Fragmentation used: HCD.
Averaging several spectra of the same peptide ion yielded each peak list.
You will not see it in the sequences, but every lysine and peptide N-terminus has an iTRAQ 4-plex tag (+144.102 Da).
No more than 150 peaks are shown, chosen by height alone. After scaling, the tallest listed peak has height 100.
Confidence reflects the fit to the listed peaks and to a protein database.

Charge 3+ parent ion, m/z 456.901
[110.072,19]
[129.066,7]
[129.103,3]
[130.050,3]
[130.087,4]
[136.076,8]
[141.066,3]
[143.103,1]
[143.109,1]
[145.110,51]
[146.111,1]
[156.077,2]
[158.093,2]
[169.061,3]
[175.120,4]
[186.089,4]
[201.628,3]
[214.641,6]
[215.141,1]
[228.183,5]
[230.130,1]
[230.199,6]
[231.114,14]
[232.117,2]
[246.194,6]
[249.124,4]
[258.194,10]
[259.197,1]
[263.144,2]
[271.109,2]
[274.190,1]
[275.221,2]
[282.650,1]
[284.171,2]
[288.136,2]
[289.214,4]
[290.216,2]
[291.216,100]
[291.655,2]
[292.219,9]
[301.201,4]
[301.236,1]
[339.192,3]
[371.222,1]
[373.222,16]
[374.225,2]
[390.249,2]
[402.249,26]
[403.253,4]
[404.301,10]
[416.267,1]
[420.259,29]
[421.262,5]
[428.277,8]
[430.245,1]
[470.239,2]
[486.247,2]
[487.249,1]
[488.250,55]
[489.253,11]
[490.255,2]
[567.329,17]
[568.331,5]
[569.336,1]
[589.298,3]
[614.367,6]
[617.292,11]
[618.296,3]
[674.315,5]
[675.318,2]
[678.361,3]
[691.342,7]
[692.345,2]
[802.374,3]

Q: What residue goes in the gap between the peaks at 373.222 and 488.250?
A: Gap of 115.028 observed, consistent with residue mass 115.027 for aspartate (D).

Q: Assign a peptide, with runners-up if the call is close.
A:
#1 IDDEGQFEK	99%

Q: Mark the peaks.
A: 291.216 [y1]; 146.111 [y1^2]; 420.259 [y2]; 567.329 [y3]; 284.171 [y3^2]; 258.194 [b1]; 373.222 [b2]; 488.250 [b3]; 617.292 [b4]; 674.315 [b5]; 802.374 [b6]; 274.190 [y1-NH3]; 402.249 [y2-H2O]; 201.628 [y2-H2O^2]; 678.361 [y4-NH3]; 339.192 [y4-H2O^2]; 470.239 [b3-H2O]; 230.199 [a1]; 589.298 [a4]; 158.093 [internal GQ-CO]; 186.089 [internal GQ]; 145.110 [whole tag]; 259.197 [b1+i]; 292.219 [y1+i]; 374.225 [b2+i]; 403.253 [y2-H2O+i]; 421.262 [y2+i]; 489.253 [b3+i]; 490.255 [b3+2i]; 568.331 [y3+i]; 569.336 [y3+2i]; 618.296 [b4+i]; 675.318 [b5+i]

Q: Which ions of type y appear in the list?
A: y1, y2 and y3.

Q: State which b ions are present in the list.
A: b1, b2, b3, b4, b5 and b6.